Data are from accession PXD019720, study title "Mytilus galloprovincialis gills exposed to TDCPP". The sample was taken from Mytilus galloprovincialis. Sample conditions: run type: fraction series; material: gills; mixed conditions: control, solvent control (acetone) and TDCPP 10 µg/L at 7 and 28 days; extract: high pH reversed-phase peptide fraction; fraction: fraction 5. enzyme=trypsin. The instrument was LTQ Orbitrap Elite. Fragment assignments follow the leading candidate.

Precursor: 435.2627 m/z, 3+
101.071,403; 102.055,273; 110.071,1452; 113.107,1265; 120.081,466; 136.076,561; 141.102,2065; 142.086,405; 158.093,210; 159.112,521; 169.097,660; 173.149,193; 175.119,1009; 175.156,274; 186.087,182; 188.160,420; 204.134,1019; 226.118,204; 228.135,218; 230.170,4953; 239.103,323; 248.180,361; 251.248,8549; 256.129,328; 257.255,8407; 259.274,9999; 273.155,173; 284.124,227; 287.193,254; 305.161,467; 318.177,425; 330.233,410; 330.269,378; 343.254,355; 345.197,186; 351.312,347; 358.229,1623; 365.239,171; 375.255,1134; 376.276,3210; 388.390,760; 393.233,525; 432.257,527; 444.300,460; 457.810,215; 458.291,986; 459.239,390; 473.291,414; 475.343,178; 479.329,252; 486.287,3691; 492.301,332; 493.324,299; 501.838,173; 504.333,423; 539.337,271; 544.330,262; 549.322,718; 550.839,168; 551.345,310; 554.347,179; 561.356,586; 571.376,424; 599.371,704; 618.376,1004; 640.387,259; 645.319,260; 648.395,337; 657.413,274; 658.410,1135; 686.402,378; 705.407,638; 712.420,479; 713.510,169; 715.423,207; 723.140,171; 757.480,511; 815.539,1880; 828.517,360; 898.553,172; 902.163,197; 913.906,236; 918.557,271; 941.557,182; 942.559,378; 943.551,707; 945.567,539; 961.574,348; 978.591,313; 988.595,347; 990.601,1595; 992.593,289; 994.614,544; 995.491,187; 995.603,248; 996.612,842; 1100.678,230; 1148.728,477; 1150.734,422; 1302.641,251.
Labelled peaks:
mz,ion
376.276,y1+ +K(+229.16)
504.333,y2+ +Q
561.356,y3+ +G
618.376,y4+ +G
705.407,y5+ +S
287.193,b1+ +(+229.16)-G
358.229,b2+ +A
486.287,b3+ +Q
599.371,b4+ +L
686.402,b5+ +S
544.330,y3-NH3+
330.233,a2+
458.291,a3+
571.376,a4+
658.410,a5+
101.071,immonium Q
230.170,whole tag
Rank 1: (+229.16)-GAQLSGGQK(+229.16) (very strong)
Chemical formula: C50[13C]8H100N14[15N]2O17
Precursor error: +0.1 ppm
Bonds covered: 8 of 8
Observed mass: 1302.766 Da
Stretches of unproven order: none